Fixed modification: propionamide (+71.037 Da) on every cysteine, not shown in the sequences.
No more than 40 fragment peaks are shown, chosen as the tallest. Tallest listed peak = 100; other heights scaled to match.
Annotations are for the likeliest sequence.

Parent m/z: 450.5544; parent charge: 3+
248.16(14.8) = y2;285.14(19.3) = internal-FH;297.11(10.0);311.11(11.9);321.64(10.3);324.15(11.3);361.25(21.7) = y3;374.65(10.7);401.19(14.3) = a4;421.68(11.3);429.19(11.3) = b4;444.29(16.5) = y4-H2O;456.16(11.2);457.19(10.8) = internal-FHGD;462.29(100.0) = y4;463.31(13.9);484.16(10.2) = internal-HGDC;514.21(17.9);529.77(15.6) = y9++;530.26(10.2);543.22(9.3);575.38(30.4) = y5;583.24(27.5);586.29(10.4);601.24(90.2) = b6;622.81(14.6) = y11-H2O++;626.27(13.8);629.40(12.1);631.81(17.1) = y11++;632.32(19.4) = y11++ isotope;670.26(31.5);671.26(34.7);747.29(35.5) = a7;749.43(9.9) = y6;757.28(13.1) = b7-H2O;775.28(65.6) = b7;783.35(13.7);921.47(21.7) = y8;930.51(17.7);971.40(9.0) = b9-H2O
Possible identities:
* SGFHGDCLTLTK, 99%
Mods: only the fixed ones; Elemental formula: C58H92N16O19S; Theoretical neutral mass: 1348.6445 Da; Mass error: -2.3 ppm; Backbone bonds with an ion: 8 of 11; Organism: Homo sapiens; Measured neutral mass: 1348.641 Da; Cleavage: one end was not made by the enzyme; Order taken from the database: G2-F3, G5-D6, T11-K12

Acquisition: The sample was obtained from Homo sapiens. Recorded for this sample: material: cerebral cortex; clinical group: chronic traumatic encephalopathy; extract: sarkosyl-insoluble fraction. enzyme=trypsin. For these measurements the instrument was timsTOF Pro.